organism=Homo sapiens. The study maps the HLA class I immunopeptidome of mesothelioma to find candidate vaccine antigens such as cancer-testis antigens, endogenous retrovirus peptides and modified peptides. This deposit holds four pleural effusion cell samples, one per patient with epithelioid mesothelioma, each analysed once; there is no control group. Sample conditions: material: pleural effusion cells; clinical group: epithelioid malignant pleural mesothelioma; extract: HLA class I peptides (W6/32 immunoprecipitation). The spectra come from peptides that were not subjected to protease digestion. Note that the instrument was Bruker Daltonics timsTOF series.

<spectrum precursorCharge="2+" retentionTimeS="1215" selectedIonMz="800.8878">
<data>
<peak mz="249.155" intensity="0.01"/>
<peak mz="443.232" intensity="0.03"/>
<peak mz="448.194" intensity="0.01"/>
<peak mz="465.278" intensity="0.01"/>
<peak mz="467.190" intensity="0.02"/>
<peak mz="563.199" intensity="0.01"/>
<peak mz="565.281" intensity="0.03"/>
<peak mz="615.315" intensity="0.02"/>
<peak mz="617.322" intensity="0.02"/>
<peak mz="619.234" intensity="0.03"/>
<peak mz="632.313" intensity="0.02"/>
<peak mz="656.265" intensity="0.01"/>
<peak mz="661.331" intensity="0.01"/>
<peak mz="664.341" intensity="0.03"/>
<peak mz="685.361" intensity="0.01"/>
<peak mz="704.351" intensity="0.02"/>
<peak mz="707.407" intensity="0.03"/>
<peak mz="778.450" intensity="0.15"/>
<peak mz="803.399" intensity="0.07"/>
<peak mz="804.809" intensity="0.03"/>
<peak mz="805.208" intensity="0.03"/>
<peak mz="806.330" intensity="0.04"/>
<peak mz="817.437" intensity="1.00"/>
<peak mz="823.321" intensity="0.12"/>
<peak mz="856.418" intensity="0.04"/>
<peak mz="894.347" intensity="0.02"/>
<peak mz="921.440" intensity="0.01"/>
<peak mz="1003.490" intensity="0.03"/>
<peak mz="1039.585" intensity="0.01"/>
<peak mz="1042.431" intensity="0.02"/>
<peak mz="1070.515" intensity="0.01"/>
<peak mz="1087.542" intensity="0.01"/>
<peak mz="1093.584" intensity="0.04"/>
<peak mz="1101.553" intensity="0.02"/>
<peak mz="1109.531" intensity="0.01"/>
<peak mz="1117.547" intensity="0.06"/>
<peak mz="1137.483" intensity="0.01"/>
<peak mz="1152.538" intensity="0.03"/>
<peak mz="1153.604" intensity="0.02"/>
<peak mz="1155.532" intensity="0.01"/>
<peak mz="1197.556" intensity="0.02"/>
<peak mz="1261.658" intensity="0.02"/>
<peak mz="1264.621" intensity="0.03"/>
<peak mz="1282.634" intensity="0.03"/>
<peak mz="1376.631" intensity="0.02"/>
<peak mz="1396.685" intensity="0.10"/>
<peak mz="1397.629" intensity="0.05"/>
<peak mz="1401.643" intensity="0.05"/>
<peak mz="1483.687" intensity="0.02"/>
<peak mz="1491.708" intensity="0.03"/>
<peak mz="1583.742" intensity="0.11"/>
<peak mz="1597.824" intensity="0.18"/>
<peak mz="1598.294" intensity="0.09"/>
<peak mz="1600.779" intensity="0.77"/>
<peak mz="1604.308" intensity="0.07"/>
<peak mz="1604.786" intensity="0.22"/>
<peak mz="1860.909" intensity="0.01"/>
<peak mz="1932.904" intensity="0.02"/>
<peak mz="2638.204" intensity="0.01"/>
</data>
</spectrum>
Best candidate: AKHKELAPYDENW, probability 99%
Mass error: -4.4 ppm
Explained intensity: 35%
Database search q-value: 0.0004
Protein: Small ribosomal subunit protein eS19 (RPS19, P39019)
Residues: 40-52
Order taken from the database: A1-K2, E5-L6, P8-Y9
Matched peaks: 448.194 (y_3); 465.278 (b_4); 563.199 (y_4); 707.407 (b_6); 778.450 (b_7); 806.330 (y_6-NH3); 823.321 (y_6); 894.347 (y_7); 1153.604 (b_10); 1264.621 (y_10); 1282.634 (b_11); 1396.685 (b_12); 1401.643 (y_11); 1600.779 (precursor)